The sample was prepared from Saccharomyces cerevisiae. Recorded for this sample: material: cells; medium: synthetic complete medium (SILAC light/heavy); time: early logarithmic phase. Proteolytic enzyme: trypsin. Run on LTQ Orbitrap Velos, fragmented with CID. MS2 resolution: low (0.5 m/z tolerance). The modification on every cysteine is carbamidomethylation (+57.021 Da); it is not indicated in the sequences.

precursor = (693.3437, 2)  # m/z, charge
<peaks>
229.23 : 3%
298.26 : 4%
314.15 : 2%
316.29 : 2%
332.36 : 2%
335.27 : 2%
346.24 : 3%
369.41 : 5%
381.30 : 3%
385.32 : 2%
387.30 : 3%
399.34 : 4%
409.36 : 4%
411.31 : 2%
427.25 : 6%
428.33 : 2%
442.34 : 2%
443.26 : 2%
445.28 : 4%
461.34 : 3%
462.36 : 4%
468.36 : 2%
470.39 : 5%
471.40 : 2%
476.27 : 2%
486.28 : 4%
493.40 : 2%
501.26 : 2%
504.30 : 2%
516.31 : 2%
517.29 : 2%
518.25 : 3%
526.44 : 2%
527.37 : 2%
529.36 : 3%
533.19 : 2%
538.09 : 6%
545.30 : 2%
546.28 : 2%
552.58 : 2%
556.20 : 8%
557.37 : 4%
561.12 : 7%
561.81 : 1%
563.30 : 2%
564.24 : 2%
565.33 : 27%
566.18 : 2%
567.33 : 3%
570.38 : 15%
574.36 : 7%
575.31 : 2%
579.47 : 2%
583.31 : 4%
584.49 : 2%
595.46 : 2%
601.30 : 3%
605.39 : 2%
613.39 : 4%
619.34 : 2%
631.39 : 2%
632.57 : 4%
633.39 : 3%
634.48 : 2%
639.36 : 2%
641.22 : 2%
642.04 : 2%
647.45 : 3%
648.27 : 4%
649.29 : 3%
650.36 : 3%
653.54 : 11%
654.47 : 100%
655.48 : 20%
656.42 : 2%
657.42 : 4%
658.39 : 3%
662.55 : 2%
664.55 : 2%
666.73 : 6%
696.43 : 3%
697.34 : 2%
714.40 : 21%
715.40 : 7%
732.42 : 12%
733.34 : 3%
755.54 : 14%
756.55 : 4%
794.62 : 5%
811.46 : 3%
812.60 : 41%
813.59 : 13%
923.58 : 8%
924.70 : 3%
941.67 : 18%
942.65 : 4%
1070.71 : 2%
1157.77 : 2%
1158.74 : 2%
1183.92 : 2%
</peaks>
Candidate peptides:
  LDSEEGTPSTAIR[Label:13C(6)15N(4)] (firm, 99%)
Molecular formula: C50[13C]6H94N12[15N]4O24; Explained intensity: 62%; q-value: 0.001; Measured neutral mass: 1384.673 Da; Order not shown by the fragments: L1-D2, P8-S9, A11-R13
Matched peaks: 369.41 is y3, 470.39 is y4, 654.47 is y6, 755.54 is y7, 812.60 is y8, 941.67 is y9, 1157.77 is y11, 229.23 is b2, 316.29 is b3, 445.28 is b4, 574.36 is b5, 631.39 is b6, 732.42 is b7, 794.62 is y8-H2O, 923.58 is y9-H2O, 570.38 is y11-H2O++, 427.25 is b4-H2O, 556.20 is b5-H2O, 613.39 is b6-H2O, 714.40 is b7-H2O, 811.46 is b8-H2O, 428.33 is b4-H2O M+1, 575.31 is b5 M+1, 655.48 is y6 M+1, 715.40 is b7-H2O M+1, 733.34 is b7 M+1, 756.55 is y7 M+1, 813.59 is y8 M+1, 924.70 is y9-H2O M+1, 942.65 is y9 M+1, 1158.74 is y11 M+1